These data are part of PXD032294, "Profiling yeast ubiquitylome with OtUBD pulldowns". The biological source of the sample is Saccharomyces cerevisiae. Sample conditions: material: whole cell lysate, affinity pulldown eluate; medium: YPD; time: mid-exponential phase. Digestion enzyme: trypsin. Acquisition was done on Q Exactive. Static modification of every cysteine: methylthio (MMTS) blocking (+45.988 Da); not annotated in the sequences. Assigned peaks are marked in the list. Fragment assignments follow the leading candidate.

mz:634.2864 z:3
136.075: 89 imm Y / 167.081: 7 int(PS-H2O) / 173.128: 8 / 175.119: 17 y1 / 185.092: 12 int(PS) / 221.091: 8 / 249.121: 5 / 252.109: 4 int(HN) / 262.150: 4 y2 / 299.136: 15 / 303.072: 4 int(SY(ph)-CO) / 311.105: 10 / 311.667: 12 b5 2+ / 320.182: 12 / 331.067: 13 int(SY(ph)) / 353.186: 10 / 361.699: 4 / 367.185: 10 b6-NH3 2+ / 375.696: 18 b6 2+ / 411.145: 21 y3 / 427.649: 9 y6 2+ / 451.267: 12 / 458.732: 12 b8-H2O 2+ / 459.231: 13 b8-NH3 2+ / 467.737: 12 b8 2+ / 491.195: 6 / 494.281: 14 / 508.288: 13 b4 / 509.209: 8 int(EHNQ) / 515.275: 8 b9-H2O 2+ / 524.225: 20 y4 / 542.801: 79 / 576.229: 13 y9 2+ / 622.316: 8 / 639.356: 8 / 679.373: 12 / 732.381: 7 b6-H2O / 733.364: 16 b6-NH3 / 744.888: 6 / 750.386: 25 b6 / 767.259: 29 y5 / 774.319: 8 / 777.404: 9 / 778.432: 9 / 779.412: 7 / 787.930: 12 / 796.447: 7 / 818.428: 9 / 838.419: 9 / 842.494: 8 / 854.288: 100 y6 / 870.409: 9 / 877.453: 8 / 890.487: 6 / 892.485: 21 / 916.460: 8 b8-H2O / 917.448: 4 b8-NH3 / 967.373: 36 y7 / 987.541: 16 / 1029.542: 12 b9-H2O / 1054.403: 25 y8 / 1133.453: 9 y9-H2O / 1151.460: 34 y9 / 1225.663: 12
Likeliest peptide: KLEHNQPSISY(ph)ICSR
Confidence in the match: 0.99
Formula: C77H126N23O27PS2
Calculated monoisotopic mass: 1899.8373 Da
Precursor mass error: +0.1 ppm
Observed mass: 1899.837 Da